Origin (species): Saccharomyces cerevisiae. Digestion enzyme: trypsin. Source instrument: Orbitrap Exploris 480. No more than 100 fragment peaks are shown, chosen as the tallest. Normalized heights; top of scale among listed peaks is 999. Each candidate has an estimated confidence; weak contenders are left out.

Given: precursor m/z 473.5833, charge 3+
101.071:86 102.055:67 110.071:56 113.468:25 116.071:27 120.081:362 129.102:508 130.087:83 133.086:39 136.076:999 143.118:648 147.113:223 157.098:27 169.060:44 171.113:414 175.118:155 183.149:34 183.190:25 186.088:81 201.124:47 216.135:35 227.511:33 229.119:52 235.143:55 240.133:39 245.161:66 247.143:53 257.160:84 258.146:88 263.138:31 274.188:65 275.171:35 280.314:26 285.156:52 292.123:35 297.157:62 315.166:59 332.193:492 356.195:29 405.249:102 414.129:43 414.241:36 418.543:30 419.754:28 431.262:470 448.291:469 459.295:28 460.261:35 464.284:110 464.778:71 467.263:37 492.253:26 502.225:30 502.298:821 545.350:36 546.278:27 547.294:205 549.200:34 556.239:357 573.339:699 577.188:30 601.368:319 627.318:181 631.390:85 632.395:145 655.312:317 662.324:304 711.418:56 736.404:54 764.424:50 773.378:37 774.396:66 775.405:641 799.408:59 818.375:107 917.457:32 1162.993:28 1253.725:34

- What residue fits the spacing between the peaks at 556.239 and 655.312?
  The interval measures 99.073 and matches valine (V), residue mass 99.068.

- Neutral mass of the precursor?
  1417.728 Da, calculated as (m/z − 1.00728) × 3.

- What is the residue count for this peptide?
  A total of 12 residues.

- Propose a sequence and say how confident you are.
  KLYC(+47.98)VYVAVGQK (probable)

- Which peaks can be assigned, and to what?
  101.071	immonium Q
129.102	y1-H2O
130.087	y1-NH3
136.076	immonium Y
147.113	y1
216.135	y4(2+)
257.160	y2-H2O
258.146	y2-NH3
275.171	y2
285.156	int. VGQ
315.166	y3-NH3
332.193	y3
356.195	int. AVGQ
405.249	b3
431.262	y4
502.298	y5
556.239	b4
601.368	y6
627.318	a5
655.312	b5
764.424	y7
818.375	b6

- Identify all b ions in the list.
  b3, b4, b5 and b6.

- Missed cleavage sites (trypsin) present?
  1; cleavage was missed after K1.

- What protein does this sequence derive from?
  ATP synthase subunit alpha, mitochondrial (ATP1, P07251), residues 235 to 246.

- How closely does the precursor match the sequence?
  The calculated value is m/z 473.5831, and the resulting error is +0.4 ppm.